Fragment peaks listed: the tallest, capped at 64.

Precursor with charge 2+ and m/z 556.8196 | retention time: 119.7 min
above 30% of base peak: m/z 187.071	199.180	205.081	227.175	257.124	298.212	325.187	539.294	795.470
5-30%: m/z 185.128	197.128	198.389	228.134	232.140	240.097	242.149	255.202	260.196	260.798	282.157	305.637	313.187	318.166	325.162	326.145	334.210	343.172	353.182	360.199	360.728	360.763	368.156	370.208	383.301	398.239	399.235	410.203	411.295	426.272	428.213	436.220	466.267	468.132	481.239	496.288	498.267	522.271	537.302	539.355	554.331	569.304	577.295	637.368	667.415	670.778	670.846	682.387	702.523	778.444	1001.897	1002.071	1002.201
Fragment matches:
205.081 y2
318.166 y3
227.175 b2
298.212 b3
411.295 b4
539.355 b5
667.415 b6
795.470 b7
187.071 y2-H2O
428.213 y4-H2O
778.444 b7-NH3
199.180 a2
383.301 a4
313.187 int(ALQ)
370.208 int(LQQ)
426.272 int(LALQ)
498.267 int(LQQQ)
ID: LLALQQQLGE (99%)
Mods: none | Elemental formula: C49H85N13O16 | Monoisotopic mass: 1111.6237 Da | Matched intensity: 43% | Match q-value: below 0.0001 | Species: Chlorobaculum tepidum | Measured neutral mass: 1111.625 Da

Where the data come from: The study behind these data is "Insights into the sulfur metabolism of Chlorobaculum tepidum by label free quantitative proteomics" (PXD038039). The sample is from Chlorobaculum tepidum TLS. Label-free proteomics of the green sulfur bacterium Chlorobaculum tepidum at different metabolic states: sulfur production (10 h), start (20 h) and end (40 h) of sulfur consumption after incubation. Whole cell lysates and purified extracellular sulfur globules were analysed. Protein cleavage by trypsin. Fragmentation: HCD.